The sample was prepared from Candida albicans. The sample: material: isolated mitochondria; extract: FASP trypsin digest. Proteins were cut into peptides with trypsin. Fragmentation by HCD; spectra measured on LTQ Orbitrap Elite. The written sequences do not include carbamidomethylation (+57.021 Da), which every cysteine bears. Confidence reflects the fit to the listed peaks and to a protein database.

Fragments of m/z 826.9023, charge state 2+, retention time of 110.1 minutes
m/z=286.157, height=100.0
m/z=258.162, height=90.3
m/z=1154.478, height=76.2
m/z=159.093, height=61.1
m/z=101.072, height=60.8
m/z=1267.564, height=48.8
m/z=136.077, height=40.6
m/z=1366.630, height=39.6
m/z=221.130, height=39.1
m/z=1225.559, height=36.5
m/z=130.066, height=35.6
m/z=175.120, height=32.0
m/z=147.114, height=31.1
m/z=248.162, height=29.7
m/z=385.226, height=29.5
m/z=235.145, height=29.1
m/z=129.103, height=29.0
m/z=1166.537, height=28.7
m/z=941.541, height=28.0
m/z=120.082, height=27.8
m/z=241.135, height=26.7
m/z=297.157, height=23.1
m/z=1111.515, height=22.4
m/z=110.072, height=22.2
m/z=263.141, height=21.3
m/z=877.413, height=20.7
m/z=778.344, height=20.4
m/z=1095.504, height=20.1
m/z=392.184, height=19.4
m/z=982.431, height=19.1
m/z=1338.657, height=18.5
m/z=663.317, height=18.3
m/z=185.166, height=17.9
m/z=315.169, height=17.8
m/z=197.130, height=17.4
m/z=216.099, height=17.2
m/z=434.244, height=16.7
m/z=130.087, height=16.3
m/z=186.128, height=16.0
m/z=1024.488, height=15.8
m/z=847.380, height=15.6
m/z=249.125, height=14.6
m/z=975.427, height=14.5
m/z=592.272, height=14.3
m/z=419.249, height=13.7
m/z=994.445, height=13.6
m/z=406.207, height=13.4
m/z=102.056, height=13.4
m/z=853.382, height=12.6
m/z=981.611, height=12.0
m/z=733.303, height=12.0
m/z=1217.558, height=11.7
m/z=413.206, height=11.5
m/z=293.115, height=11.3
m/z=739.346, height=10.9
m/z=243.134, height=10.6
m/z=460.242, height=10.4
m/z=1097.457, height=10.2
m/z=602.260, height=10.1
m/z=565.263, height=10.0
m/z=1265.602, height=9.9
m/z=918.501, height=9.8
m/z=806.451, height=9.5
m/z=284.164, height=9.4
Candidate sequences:
#1 VSQLNSFVDEDMLR (prob. 99%)
Monoisotopic mass: 1651.7876 Da
Precursor mass error: +1.5 ppm
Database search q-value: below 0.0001
Protein: Eukaryotic translation initiation factor 3 subunit G (TIF35, Q59ZV5)
Position in protein: 201-214
Organism: Candida albicans
Residues whose order the peaks leave open: V1-Q3, E10-D11, M12-L13
Ion assignments:
| m/z | ion |
|---|---|
| 101.072 | Imm-Q |
| 102.056 | Imm-E |
| 120.082 | Imm-F |
| 175.120 | y1 |
| 297.157 | b3-H2O |
| 315.169 | b3 |
| 419.249 | y3 |
| 663.317 | y5 |
| 778.344 | y6 |
| 877.413 | y7 |
| 1024.488 | y8 |
| 1111.515 | y9 |
| 1225.559 | y10 |